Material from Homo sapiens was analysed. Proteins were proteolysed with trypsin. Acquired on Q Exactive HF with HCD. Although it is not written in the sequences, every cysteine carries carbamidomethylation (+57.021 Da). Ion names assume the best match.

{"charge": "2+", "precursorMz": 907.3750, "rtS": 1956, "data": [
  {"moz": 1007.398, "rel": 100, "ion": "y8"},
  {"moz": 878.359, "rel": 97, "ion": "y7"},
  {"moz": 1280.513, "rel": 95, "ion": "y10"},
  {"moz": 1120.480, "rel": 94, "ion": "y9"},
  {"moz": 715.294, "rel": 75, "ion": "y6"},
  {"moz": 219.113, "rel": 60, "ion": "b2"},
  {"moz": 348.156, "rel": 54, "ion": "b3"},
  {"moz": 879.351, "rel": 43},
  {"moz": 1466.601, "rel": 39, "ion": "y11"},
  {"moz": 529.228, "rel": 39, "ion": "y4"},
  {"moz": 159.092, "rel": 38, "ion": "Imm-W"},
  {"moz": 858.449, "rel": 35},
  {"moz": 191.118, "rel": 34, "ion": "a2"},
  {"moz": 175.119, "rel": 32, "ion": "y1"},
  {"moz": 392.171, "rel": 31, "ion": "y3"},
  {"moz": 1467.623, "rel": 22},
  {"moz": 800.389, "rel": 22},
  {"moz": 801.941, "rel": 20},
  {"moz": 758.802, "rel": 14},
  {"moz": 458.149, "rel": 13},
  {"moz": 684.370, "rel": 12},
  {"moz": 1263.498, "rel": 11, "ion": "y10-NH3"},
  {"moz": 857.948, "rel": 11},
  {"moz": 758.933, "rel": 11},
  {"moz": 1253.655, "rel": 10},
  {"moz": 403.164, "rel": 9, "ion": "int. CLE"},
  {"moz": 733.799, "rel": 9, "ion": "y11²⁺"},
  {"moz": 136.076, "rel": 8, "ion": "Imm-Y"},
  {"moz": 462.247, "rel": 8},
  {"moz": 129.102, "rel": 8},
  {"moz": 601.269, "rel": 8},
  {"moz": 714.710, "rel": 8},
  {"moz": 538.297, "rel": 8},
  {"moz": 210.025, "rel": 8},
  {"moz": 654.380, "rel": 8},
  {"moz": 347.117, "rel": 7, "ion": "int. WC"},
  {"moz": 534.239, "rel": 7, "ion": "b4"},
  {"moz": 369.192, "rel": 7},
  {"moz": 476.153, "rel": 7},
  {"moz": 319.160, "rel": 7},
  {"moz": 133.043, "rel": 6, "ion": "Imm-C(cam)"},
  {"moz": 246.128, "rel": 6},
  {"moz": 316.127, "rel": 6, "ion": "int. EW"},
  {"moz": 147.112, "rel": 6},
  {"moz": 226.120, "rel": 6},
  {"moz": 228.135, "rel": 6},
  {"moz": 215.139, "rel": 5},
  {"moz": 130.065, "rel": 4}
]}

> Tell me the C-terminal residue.
Arginine, written R.

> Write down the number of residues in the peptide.
It contains 14 residues.

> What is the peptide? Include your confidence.
FAEWCLEYGEHGCR, probability 0.99

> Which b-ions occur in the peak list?
b2, b3 and b4.